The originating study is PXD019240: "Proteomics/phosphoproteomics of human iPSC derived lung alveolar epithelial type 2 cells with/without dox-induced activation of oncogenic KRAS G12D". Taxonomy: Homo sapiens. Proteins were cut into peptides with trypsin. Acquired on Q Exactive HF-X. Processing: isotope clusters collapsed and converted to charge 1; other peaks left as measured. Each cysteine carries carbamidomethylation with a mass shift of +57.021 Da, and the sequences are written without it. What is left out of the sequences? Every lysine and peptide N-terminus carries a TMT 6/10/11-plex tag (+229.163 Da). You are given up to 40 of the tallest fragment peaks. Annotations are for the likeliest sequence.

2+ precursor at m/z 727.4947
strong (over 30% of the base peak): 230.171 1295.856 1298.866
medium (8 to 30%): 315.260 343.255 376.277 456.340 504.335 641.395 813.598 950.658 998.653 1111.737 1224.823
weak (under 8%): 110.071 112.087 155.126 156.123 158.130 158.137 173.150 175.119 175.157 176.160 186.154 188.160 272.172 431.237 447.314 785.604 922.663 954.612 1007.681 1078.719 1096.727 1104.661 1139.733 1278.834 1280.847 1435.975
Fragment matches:
376.28: y1 +K
447.31: y2 +A
504.34: y3 +G
641.40: y4 +H
998.65: y5 +K
1111.74: y6 +L
343.26: b1 +I
456.34: b2 +L
813.60: b3 +K
950.66: b4 +H
1007.68: b5 +G
1078.72: b6 +A
315.26: a1
785.60: a3
922.66: a4
110.07: imm(H)
230.17: whole tag
Peptide call: ILKHGAK
Probability: 99%
Molecular formula: C59[13C]12H123N14[15N]3O14 | Calculated mass: 1452.9749 Da | Matched intensity: 53% | Cleavages seen: 6 of 6 | Measured neutral mass: 1452.975 Da